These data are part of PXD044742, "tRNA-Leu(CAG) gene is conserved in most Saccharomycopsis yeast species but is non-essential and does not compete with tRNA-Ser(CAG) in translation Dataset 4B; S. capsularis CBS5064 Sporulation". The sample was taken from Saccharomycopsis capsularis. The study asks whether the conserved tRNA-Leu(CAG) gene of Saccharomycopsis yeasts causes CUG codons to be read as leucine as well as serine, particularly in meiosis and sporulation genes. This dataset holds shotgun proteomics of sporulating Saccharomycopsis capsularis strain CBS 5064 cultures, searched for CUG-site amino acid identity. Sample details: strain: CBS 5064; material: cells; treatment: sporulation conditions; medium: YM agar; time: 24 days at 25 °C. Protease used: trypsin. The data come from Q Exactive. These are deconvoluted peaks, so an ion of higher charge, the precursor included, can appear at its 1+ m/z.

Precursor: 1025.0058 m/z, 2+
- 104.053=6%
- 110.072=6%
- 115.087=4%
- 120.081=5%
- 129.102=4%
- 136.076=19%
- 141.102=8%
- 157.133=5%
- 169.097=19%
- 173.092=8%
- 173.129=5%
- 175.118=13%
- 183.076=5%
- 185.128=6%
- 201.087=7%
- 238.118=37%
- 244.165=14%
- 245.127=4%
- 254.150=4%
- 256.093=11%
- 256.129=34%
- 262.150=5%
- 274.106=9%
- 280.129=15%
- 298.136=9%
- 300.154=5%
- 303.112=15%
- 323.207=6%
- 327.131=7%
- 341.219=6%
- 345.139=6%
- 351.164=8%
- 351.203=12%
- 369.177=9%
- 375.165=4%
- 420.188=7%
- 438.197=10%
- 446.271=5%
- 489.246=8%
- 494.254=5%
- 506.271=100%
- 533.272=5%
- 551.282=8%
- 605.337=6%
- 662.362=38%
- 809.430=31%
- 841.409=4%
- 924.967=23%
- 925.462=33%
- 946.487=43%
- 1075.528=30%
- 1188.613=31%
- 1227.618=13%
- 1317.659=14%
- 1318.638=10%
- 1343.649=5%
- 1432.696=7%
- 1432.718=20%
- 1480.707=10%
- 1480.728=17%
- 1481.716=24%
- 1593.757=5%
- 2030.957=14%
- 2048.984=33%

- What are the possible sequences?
  EAPASIYELEHFGVPFSR
Match probability: 0.99

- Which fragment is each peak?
  m/z 506.271: y4
m/z 946.487: y8
m/z 662.362: y6
m/z 238.118: internal PAS-H2O
m/z 256.129: internal PAS
m/z 925.462: y16^2+i
m/z 809.430: y7
m/z 1188.613: y10
m/z 1075.528: y9
m/z 924.967: y16^2
m/z 136.076: immonium Y
m/z 169.097: internal AP
m/z 1480.728: y12
m/z 280.129: b3-H2O
m/z 1317.659: y11
m/z 175.118: y1
m/z 438.197: b5-H2O
m/z 298.136: b3
m/z 369.177: b4
m/z 551.282: b6-H2O
m/z 351.164: b4-H2O
m/z 141.102: internal AP-CO
m/z 489.246: y4-NH3
m/z 173.092: a2
m/z 201.087: b2
m/z 605.337: y5
m/z 110.072: immonium H
m/z 183.076: b2-H2O
m/z 120.081: immonium F
m/z 262.150: y2
m/z 254.150: internal GVP
m/z 245.127: y2-NH3

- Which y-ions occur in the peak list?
  y1, y2, y4, y5, y6, y7, y8, y9, y10, y11, y12 and y16.

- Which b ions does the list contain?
  b2, b3 and b4.

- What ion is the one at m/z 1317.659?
  m/z 1317.659 corresponds to y11, i.e. the last 11 residues (ELEHFGVPFSR), charge 1+.